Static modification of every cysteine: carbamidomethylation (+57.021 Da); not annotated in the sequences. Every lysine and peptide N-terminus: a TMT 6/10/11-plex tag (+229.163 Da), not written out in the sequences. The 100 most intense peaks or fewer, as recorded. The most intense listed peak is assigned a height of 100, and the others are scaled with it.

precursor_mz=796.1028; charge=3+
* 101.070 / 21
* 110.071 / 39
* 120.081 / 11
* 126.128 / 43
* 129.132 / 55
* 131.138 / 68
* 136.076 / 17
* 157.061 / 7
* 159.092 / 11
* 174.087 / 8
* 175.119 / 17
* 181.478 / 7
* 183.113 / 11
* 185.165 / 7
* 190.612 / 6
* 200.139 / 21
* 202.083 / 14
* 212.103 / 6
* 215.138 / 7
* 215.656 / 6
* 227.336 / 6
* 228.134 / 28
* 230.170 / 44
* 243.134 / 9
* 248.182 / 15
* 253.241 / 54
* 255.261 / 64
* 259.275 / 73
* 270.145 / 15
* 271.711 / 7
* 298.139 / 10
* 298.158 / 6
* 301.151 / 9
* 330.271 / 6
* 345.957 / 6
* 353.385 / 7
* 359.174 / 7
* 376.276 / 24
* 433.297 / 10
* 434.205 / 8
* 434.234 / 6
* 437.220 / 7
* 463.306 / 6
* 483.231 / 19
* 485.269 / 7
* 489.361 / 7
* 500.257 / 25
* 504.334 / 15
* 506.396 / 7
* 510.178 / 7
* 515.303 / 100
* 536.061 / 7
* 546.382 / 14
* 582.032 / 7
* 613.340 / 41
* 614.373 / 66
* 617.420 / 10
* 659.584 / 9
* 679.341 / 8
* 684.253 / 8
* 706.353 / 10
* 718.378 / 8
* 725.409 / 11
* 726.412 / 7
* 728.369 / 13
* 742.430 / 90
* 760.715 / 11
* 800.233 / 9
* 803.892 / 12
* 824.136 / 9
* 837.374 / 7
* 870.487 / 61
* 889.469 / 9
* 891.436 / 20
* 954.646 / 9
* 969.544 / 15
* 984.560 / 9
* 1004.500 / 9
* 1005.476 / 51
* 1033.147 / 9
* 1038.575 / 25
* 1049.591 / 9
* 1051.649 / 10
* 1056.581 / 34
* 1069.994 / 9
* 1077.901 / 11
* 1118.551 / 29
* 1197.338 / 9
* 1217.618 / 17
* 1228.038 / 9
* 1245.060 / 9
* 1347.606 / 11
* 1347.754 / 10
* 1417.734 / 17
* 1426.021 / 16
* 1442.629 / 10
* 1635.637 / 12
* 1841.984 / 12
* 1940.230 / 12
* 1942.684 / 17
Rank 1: GIDVQQVSLVINYDLPNNR (very strong)
PTMs: only the fixed ones
Chemical formula: C102[13C]4H173N28[15N]O33
Monoisotopic mass: 2385.2855 Da
Precursor mass error: +0.4 ppm
Intensity explained: 53%
Bonds covered: 14 of 18
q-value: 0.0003
Protein match: RNA helicase (MGAL_10B070386, A0A8B6CGZ2)
Position in protein: 328-346
Protein's organism: Mytilus galloprovincialis
Measured neutral mass: 2385.287 Da
Peaks accounted for: 101.070 = immonium Q, 126.128 = tag reporter, 129.132 = tag reporter, 131.138 = tag reporter, 136.076 = immonium Y, 175.119 = y1, 200.139 = int(VQ-28), 212.103 = int(PN), 228.134 = int(VQ), 230.170 = whole tag, 437.220 = y7-18^2, 483.231 = y4-17, 500.257 = y4, 515.303 = b3, 613.340 = y5, 614.373 = b4, 725.409 = b5-17, 726.412 = b5-17+i, 728.369 = y6, 742.430 = b5, 870.487 = b6, 891.436 = y7, 969.544 = b7, 1005.476 = y8, 1038.575 = b8-18, 1056.581 = b8, 1118.551 = y9, 1217.618 = y10, 1417.734 = y12

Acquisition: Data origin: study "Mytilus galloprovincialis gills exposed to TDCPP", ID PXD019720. Derived from Mytilus galloprovincialis. The sample: run type: fraction series; material: gills; mixed conditions: control, solvent control (acetone) and TDCPP 10 µg/L at 7 and 28 days; extract: high pH reversed-phase peptide fraction; fraction: fraction 5. Protein digestion was performed with trypsin. The measurements were made on LTQ Orbitrap Elite.